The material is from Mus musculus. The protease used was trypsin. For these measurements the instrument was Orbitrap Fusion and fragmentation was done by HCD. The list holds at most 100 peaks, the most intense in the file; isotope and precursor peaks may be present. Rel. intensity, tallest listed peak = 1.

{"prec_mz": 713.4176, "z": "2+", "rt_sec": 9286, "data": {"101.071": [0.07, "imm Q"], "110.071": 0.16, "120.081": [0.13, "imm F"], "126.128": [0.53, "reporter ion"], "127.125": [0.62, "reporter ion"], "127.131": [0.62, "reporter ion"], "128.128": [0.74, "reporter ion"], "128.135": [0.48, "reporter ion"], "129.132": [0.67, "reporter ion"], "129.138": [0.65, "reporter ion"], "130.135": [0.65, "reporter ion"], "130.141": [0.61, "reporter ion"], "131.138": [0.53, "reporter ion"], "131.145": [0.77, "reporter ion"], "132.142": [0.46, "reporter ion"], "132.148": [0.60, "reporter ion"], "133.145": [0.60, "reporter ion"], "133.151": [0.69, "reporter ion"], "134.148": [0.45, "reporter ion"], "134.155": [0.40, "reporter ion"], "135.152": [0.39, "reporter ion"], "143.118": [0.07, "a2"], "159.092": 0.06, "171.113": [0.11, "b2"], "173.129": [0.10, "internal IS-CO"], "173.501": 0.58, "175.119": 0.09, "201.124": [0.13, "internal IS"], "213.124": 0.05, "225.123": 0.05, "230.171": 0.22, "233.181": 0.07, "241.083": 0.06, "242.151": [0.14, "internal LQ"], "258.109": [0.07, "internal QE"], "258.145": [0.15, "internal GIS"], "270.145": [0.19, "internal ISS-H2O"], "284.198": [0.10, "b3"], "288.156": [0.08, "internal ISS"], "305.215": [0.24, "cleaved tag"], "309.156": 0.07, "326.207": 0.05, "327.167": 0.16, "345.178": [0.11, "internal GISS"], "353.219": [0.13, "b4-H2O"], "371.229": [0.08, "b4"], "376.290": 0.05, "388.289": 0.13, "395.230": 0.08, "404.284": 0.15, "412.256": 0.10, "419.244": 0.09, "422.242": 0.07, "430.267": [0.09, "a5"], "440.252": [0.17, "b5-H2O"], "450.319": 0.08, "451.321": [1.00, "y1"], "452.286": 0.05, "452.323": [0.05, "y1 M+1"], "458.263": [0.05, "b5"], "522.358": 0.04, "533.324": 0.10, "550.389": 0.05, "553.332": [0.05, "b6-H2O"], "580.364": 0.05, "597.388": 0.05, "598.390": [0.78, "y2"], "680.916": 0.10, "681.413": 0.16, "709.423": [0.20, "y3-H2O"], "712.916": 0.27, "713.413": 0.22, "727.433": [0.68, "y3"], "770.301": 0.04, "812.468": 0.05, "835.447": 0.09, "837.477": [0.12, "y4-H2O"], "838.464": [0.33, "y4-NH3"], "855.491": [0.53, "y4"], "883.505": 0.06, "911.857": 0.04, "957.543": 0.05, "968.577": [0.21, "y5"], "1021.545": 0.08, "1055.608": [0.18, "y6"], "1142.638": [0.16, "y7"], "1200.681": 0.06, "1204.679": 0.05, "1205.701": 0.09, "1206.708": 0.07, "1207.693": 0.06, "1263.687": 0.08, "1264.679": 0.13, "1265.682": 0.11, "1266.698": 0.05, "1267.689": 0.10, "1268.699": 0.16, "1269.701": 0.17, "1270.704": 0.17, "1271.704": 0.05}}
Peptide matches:
- LGISSLQEFK[TMTpro] | confident, 99%
Formula: C59[13C]7H109N13[15N]2O19; Monoisotopic mass: 1424.8200 Da; Intensity explained: 76%; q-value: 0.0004; Protein: Tumor protein D52 (Tpd52, Q62393); Residues: 110-119; Protein's organism: Mus musculus; Precursor neutral mass: 1424.821 Da